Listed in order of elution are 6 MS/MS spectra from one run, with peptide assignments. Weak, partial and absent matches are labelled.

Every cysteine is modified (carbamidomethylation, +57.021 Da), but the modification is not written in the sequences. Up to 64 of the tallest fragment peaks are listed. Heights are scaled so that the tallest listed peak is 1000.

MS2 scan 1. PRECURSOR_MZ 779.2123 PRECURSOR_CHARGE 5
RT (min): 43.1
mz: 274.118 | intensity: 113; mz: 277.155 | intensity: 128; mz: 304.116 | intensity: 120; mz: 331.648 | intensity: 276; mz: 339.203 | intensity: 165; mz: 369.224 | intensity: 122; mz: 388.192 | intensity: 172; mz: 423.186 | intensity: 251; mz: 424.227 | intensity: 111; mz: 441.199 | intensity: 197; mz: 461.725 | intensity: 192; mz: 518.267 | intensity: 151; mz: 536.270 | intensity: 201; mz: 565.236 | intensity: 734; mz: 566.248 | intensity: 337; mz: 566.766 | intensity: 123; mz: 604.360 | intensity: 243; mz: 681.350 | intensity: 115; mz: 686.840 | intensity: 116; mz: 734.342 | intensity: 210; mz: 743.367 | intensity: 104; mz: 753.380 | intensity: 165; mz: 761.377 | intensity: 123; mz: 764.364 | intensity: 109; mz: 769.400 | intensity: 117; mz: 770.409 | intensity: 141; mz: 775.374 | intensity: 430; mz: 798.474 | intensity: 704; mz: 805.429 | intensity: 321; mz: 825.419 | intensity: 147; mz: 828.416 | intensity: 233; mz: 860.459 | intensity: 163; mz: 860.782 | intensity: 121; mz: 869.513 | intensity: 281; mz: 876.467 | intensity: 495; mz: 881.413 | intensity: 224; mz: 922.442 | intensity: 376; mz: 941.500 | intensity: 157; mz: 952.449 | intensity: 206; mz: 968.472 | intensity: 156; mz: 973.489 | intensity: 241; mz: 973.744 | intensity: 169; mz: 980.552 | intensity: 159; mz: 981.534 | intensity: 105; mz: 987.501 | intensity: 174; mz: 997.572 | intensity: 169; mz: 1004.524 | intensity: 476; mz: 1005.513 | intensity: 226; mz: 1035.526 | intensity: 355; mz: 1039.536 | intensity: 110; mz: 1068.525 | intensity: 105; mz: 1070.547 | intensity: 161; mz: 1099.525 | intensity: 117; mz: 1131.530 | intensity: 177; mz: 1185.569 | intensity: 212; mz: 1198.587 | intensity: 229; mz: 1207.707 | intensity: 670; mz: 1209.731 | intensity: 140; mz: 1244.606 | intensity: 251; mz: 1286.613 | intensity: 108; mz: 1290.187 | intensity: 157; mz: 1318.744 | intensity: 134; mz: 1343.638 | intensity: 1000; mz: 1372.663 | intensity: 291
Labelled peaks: 798.474 y7; 869.513 y8; 997.572 y9; 1207.707 y11; 1290.187 y23^2; 860.459 y23^3; 565.236 b5; 331.648 b6^2; 775.374 b7; 388.192 b7^2; 922.442 b8; 461.725 b8^2; 1035.526 b9; 518.267 b9^2; 1198.587 b10; 1318.744 y12-NH3; 274.118 b5-H2O^2; 339.203 int. QPL; 424.227 int. FLY
Ranking:
1) HDPSQPLFLYLPYQAVHSANYIQPLQAPPSEIKK via the M+2 peak (0.85)
2) other (0.15)
Mods: none
Chemical formula: C182H273N45O50
Backbone bonds with an ion: 11 of 33

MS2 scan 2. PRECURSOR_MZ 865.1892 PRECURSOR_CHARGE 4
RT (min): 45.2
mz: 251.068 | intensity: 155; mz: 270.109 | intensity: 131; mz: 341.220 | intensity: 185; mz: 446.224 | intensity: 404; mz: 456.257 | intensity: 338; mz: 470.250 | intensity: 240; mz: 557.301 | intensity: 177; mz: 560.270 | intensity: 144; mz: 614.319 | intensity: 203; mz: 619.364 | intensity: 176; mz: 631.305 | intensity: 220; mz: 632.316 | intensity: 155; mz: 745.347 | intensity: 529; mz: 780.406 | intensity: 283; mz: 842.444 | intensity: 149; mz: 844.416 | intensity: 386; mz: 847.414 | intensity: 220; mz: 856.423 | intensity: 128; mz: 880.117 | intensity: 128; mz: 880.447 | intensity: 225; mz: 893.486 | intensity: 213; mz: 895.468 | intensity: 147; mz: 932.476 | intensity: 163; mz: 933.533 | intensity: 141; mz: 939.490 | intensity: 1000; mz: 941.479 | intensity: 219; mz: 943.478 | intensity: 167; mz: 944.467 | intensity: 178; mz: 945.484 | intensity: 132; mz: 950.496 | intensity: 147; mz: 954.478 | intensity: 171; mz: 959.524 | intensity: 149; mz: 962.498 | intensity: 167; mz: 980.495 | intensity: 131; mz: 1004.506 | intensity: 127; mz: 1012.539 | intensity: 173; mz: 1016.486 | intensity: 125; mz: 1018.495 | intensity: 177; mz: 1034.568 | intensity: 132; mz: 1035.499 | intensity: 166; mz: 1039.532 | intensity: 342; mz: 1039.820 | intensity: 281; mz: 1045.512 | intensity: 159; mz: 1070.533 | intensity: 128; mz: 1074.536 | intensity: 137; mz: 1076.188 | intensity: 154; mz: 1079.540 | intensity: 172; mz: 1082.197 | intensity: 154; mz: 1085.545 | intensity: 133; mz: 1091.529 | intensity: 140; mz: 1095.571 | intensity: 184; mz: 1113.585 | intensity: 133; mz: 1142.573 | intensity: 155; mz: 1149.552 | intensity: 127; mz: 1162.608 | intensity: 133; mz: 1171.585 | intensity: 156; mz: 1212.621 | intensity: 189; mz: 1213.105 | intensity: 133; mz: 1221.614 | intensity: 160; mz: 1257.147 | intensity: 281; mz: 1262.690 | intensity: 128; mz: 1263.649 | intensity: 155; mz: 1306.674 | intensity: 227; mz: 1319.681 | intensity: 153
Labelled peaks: 446.224 y4; 560.270 y5; 631.305 y6; 745.347 y7; 844.416 y8; 943.478 y9; 962.498 y18^2; 341.220 b3; 557.301 b5; 1221.614 b21^2; 1257.147 b22^2; 1306.674 b23^2; 1070.533 b18-NH3^2; 1212.621 b21-H2O^2; 1213.105 b21-NH3^2
Ranking:
1) VLQSEFDPEKEMVEEIRPLATAVVNANPDSK via the M+2 peak (0.90)
Mods: none
Chemical formula: C150H243N39O52S
Backbone bonds with an ion: 10 of 30

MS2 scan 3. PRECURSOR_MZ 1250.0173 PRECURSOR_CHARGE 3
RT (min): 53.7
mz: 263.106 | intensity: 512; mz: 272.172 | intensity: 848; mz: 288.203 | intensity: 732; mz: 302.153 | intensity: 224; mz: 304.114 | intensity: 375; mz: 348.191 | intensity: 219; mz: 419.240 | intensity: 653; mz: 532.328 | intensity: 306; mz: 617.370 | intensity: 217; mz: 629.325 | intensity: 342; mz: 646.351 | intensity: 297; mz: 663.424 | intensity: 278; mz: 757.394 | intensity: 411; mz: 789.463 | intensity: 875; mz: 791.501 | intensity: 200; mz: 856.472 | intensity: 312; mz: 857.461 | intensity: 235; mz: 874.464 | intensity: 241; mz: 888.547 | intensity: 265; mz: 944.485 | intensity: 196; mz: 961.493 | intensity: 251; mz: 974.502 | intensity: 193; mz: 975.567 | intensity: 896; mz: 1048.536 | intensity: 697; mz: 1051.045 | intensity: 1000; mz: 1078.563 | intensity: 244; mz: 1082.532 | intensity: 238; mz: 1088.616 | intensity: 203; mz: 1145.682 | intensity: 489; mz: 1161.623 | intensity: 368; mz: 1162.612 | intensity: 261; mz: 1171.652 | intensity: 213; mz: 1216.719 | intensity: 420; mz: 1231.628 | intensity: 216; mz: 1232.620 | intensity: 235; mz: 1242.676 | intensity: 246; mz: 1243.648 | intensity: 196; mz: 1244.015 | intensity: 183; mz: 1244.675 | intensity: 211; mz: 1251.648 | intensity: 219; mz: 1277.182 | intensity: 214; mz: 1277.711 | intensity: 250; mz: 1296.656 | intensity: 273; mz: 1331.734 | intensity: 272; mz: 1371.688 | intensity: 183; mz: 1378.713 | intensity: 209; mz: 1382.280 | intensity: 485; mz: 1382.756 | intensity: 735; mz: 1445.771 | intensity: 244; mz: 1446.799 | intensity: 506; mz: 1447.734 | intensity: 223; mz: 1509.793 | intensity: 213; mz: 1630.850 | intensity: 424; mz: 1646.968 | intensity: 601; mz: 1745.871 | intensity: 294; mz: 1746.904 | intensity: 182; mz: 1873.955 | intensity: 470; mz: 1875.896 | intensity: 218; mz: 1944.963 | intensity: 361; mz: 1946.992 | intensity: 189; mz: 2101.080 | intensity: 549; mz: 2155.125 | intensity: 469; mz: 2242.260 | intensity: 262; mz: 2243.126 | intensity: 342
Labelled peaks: 617.370 y6; 974.502 y9; 1378.713 y12; 2101.080 y19; 1051.045 y19^2; 1171.652 y21^2; 1277.182 y24^2; 302.153 b3; 757.394 b7; 856.472 b8; 1646.968 b16; 1162.612 y21-H2O^2; 1331.734 b13-NH3; 1244.015 precursor-NH3^3
Ranking:
1) MGLVDQLVKPLGPGLKPPAENTLQYLEDIAIQSAK via the M+1 peak (0.90)
Mods: none
Chemical formula: C169H280N42O51S
Backbone bonds with an ion: 9 of 34

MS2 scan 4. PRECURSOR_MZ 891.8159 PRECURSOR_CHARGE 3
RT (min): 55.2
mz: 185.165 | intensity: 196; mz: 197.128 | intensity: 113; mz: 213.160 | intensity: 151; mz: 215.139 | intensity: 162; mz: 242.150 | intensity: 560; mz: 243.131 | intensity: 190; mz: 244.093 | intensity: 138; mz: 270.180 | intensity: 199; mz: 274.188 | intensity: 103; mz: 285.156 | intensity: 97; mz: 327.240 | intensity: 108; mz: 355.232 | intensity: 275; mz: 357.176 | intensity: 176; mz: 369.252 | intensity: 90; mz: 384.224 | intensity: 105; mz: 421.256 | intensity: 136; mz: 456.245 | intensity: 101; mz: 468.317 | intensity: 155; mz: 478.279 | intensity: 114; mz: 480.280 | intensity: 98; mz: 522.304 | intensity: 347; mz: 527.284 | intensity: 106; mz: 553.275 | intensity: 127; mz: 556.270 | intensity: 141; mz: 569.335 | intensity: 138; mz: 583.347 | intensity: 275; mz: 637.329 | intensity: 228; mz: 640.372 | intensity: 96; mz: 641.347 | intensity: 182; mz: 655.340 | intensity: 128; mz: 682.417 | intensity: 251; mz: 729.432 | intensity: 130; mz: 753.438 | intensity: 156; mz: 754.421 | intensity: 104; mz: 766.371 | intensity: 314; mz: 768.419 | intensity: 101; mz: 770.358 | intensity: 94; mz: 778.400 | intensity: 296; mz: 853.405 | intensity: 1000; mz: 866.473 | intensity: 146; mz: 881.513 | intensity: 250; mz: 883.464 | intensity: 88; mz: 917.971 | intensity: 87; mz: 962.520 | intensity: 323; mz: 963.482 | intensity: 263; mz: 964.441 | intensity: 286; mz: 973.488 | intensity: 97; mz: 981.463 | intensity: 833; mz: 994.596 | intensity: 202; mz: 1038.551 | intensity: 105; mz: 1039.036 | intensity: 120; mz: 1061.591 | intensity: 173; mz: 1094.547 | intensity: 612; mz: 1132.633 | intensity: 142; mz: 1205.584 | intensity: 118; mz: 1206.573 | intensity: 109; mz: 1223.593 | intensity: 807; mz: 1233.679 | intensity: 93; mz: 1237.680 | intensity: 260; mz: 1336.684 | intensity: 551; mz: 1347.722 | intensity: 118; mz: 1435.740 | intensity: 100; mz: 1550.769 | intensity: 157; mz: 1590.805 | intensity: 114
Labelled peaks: 421.256 y3; 478.279 y4; 641.347 y5; 778.400 y6; 962.520 y8; 1061.591 y9; 1132.633 y10; 1233.679 y11; 1347.722 y12; 1590.805 y14; 917.971 y16^2; 1038.551 y18^2; 213.160 b2; 270.180 b3; 973.488 y17-NH3^2; 480.280 b5-NH3; 185.165 a2
Ranking:
1) LVGLNVLQLMNENTAVALHYGVFR via the M+2 peak (0.35)
2) LVGLN(deam)VLQLMNENTAVALHYGVFR via the M+1 peak (0.30)
3) LVGLNVLQ(deam)LMNENTAVALHYGVFR via the M+1 peak (0.30)
The 1 Da shift has two readings: isotope or deamidation.
Apparently also in the isolation window: VAALLDVAQLQDVIEIQSEDTFVR, charge 3, m/z 891.48; its peaks: 242.150 b3; 274.188 y2; 355.232 b4; 468.317 b5; 522.304 y4; 583.347 b6; 637.329 y5; 682.417 b7; 766.371 y6; 853.405 y7; 881.513 b9; 981.463 y8; 994.596 b10; 1094.547 y9; 1223.593 y10; 1237.680 b12; 1336.684 y11; 1435.740 y12; 1550.769 y13

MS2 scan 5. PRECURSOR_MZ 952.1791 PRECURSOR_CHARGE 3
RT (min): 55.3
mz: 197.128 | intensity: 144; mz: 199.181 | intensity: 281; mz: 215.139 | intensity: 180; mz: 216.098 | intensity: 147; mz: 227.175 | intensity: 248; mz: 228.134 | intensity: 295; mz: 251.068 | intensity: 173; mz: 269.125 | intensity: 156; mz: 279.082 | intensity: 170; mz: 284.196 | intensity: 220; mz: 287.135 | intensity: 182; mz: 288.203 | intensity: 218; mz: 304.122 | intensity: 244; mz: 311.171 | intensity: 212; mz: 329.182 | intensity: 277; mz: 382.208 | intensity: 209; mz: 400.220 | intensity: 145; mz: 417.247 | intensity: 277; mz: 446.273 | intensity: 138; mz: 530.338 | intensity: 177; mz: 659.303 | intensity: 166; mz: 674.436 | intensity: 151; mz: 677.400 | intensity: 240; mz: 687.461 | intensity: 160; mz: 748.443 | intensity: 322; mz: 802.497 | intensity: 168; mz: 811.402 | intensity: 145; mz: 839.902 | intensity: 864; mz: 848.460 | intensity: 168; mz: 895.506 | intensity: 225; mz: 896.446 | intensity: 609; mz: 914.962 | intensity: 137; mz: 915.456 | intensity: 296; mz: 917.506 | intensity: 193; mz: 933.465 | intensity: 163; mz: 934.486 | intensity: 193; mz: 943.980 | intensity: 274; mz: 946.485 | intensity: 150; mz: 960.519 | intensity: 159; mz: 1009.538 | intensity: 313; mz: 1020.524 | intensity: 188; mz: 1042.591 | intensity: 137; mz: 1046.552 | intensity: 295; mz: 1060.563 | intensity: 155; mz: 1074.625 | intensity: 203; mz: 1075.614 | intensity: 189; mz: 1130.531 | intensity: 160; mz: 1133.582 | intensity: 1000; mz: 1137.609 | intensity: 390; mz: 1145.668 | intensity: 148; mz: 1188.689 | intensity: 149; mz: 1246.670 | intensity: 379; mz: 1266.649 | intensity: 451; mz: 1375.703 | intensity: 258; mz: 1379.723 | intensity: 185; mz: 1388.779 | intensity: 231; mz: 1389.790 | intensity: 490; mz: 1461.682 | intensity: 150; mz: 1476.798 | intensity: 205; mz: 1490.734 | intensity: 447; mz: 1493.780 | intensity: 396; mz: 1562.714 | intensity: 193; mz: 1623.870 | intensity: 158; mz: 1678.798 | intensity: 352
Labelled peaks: 288.203 y2; 417.247 y3; 677.400 y5; 748.443 y6; 895.506 y7; 1009.538 y8; 1137.609 y9; 1266.649 y10; 1379.723 y11; 1493.780 y12; 228.134 b2; 329.182 b3; 400.220 b4; 311.171 b3-H2O; 382.208 b4-H2O; 960.519 b10-NH3; 269.125 int. PGN; 284.196 int. VIA; 287.135 int. NTA
Ranking:
1) LNTAPGNPVIAAQINLEQNFAFIELR via the M+1 peak (0.85)
2) LNTAPGN(deam)PVIAAQINLEQNFAFIELR (0.10)
The 1 Da shift has two readings: isotope or deamidation.
Mods: none
Chemical formula: C129H205N35O38
Backbone bonds with an ion: 13 of 25

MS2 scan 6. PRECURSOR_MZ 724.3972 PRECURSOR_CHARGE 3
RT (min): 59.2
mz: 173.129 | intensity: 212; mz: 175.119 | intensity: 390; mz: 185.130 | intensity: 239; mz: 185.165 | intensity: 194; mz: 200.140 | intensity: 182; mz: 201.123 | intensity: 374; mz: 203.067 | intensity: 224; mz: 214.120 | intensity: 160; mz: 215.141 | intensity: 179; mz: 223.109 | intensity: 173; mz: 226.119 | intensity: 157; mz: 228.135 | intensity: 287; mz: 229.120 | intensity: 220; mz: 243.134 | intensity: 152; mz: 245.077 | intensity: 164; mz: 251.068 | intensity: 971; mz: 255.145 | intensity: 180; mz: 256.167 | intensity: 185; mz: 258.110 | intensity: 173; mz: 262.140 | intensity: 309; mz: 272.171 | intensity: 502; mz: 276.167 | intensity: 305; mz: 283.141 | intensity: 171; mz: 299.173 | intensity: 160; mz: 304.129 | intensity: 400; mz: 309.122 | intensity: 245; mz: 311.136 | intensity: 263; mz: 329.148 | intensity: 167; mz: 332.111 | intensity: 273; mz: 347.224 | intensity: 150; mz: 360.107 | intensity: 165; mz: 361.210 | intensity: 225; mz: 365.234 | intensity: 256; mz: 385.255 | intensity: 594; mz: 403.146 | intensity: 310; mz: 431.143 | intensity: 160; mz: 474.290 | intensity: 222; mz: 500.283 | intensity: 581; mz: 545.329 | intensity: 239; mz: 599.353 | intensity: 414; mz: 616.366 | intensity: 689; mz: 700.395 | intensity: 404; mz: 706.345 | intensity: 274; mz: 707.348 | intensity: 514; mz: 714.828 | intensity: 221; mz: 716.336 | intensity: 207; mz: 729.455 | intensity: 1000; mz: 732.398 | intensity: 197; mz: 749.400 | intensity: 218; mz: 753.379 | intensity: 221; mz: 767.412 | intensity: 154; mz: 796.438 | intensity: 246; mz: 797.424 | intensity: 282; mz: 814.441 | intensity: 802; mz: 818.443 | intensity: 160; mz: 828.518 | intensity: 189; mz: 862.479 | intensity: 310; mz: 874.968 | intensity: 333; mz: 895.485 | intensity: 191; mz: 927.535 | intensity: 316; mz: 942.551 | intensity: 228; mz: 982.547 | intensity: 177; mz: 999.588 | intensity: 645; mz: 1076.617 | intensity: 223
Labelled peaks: 262.140 y2; 361.210 y3; 474.290 y4; 545.329 y5; 616.366 y6; 729.455 y7; 365.234 y7^2; 828.518 y8; 942.551 y9; 999.588 y10; 258.110 b3; 329.148 b4; 982.547 y10-NH3; 311.136 b4-H2O; 256.167 int. AAI; 299.173 int. AIN
Ranking:
1) EGAAINQSLSSLGNVIAALVDK via the M+1 peak (0.95)
Mods: none
Chemical formula: C93H160N26O33
Backbone bonds with an ion: 11 of 21
Protein: Kinesin-like protein 6 (PMEA_00012684, A0AAU9WUQ9)
Protein positions: 248-269

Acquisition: The biological source of the sample is Pocillopora acuta. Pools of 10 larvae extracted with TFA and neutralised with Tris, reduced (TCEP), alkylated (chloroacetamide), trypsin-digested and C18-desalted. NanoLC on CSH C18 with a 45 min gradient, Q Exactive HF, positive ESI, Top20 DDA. Conditions of this sample: material: whole larvae (pool of 10); time: planula larva. Digestion of the proteins employed trypsin. Instrument: Q Exactive HF (fragmentation by HCD).